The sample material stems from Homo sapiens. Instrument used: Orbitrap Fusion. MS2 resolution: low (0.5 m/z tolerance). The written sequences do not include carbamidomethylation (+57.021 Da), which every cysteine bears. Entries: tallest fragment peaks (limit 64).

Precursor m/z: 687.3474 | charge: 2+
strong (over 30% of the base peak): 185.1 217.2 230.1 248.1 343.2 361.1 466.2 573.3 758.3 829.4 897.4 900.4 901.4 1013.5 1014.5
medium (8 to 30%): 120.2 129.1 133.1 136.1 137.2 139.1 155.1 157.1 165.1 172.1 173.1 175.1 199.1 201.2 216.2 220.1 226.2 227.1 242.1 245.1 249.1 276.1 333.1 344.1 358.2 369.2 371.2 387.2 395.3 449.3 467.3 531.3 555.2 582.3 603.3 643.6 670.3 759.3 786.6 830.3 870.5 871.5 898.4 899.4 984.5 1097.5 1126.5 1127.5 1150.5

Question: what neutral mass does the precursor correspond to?
Neutral mass: 1372.680 Da; formula: (m/z − 1.00728) × 2.

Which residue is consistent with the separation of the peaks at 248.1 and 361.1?
Delta = 113.0; match: leucine or isoleucine (L/I) (residue mass 113.1).

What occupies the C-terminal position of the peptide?
R, that is, arginine.

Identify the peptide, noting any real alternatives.
#1 CSILAAANPAYGR[Label:13C(6)15N(4)] (very high)

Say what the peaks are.
133.1 -> a1; 136.1 -> imm(Y); 185.1 -> y1; 220.1 -> a2; 230.1 -> b2-H2O; 242.1 -> y2; 248.1 -> b2; 333.1 -> a3; 343.2 -> b3-H2O; 361.1 -> b3; 387.2 -> y3-H2O; 555.2 -> y5-H2O; 573.3 -> y5; 758.3 -> y7; 759.3 -> y7 13C; 829.4 -> y8; 830.3 -> y8 13C; 870.5 -> a9; 900.4 -> y9; 901.4 -> y9 13C; 1013.5 -> y10; 1014.5 -> y10 13C; 1126.5 -> y11; 1127.5 -> y11 13C

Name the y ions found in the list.
y1, y2, y5, y7, y8, y9, y10 and y11.

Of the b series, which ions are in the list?
b2 and b3.

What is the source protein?
DNA replication licensing factor MCM7 (MCM7, P33993), residues 482 to 494.